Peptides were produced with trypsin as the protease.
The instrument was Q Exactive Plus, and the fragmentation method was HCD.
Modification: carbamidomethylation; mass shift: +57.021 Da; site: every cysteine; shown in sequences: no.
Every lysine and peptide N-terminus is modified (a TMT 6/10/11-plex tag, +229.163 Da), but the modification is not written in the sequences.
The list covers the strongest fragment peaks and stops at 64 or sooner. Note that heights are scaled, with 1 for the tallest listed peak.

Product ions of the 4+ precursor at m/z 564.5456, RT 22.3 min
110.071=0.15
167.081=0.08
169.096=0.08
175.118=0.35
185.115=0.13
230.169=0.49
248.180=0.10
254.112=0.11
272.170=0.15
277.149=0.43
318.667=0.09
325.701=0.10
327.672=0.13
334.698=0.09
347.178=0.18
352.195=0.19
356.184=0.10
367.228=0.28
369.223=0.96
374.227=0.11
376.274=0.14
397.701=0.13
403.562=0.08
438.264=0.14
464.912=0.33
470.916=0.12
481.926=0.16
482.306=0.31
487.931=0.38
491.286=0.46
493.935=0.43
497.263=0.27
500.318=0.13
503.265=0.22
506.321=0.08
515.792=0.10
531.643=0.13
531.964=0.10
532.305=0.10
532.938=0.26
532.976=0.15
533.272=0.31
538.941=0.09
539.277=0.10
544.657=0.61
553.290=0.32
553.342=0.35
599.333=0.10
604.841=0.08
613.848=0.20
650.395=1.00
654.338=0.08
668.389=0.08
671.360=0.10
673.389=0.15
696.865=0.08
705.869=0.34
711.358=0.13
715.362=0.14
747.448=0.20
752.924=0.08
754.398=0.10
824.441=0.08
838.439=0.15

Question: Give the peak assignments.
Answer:
m/z 175.118: y1
m/z 272.170: y2
m/z 369.223: y3
m/z 185.115: y3(2+)
m/z 482.306: y4
m/z 553.342: y5
m/z 650.395: y6
m/z 325.701: y6(2+)
m/z 747.448: y7
m/z 374.227: y7(2+)
m/z 481.926: y11(3+)
m/z 367.228: b1
m/z 438.264: b2
m/z 553.290: b3
m/z 277.149: b3(2+)
m/z 654.338: b4
m/z 327.672: b4(2+)
m/z 711.358: b5
m/z 356.184: b5(2+)
m/z 613.848: b8(2+)
m/z 671.360: b9(2+)
m/z 352.195: y3-17
m/z 673.389: y11-98(2+)
m/z 318.667: b4-18(2+)
m/z 347.178: b5-18(2+)
m/z 397.701: b6-18(2+)
m/z 604.841: b8-18(2+)
m/z 705.869: b10-98(2+)
m/z 754.398: b11-98(2+)
m/z 838.439: b13-98(2+)
m/z 169.096: internal PA
m/z 110.071: H immonium
m/z 230.169: tag ion

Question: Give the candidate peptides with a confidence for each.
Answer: HADTGTGKDS[+79.9663]PPAIPPR (confidence 0.99)

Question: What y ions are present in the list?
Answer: y1, y2, y3, y4, y5, y6, y7 and y11.

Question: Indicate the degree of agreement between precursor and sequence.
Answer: Expected m/z 564.5451; deviation +0.9 ppm.

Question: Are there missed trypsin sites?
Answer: 1 in total, after K8.

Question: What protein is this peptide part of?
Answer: Rho guanine nucleotide exchange factor 5 isoform X1 (arhgef15b, A0A8M3BE83), residues 306 to 322.